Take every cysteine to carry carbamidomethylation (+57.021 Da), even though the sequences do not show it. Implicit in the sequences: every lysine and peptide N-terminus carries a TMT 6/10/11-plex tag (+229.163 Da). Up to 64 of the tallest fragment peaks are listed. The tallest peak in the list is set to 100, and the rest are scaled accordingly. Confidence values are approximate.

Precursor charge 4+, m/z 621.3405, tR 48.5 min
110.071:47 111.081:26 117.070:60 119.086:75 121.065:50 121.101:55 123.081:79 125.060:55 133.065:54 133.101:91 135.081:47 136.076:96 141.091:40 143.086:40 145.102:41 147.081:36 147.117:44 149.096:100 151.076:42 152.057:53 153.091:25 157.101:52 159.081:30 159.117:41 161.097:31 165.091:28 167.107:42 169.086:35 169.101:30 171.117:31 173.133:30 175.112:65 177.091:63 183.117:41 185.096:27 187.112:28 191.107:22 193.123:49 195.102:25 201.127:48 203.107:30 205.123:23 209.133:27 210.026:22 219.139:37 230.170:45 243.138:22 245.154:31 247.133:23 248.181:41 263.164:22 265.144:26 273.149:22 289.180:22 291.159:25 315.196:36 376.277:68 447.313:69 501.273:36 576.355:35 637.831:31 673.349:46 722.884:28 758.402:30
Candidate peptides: {"VHPN[Deamidated]SVHICAVAVEYEAK": "favoured"}
Measured neutral mass: 2481.333 Da
Matched peaks: 110.071 H immonium, 136.076 Y immonium, 230.170 whole tag, 376.277 y1, 447.313 y2, 501.273 b7 2+, 576.355 y3, 637.831 b9 2+, 673.349 b10 2+, 722.884 b11 2+, 758.402 b12 2+

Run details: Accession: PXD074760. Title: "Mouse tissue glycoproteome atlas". Sample from Mus musculus. Experimental condition: strain: C57BL/6N; material: small intestine; extract: glycopeptide enriched (ZIC-HILIC); sex: 5 male and 5 female mice plus pooled reference in one TMT set. Cleaved with trypsin. Peptides were fragmented with HCD and the spectra were recorded on Orbitrap Exploris 240.